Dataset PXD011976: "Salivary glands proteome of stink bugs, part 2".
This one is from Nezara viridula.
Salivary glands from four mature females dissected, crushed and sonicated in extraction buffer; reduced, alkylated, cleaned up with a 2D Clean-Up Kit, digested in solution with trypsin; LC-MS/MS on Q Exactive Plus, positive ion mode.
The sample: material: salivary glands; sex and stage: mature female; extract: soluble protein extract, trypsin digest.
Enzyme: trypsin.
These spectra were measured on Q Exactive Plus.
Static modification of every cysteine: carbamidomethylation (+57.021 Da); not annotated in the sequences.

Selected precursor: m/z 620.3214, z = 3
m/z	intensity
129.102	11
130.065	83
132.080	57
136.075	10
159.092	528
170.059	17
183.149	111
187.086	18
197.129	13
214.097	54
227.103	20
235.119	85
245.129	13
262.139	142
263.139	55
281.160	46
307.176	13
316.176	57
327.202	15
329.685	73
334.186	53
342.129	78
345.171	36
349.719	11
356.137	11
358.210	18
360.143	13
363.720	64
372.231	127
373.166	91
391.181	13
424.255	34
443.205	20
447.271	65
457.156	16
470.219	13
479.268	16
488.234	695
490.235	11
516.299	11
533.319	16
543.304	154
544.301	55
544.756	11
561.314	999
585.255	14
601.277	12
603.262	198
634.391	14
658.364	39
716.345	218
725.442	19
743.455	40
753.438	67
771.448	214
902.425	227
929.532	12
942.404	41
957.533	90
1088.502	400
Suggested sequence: HPVINPIWWIDPEDK (prob. 99%)
Modified residues: none
Backbone bonds with an ion: 12 of 14
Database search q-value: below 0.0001
Protein match: Family 31 glucosidase KIAA1161 (NEZAVI_LOCUS15008, A0A9P0HS96)
Position in protein: 562-576
Neutral mass: 1857.942 Da
Stretches of unproven order: H1-P2, D14-K15
Marked peaks:
- y1-H2O, 129.102
- imm. W, 159.092
- internal PV, 197.129
- internal PE, 227.103
- b2, 235.119
- y2, 262.139
- b5++, 281.160
- b3-H2O, 316.176
- internal VIN, 327.202
- b6++, 329.685
- b3, 334.186
- internal DPE, 342.129
- internal WW-CO, 345.171
- internal WW, 373.166
- y3, 391.181
- internal PVIN, 424.255
- y7-NH3++, 443.205
- b4, 447.271
- internal DPED, 457.156
- y4-H2O, 470.219
- b8++, 479.268
- y4, 488.234
- a5, 533.319
- b5-H2O, 543.304
- y8++, 544.756
- b5, 561.314
- y5-H2O, 585.255
- internal WWID, 601.277
- y5, 603.262
- internal PVINPI, 634.391
- b6, 658.364
- y6, 716.345
- a7, 743.455
- b7-H2O, 753.438
- b7, 771.448
- y7, 902.425
- a8, 929.532
- b8, 957.533
- y8, 1088.502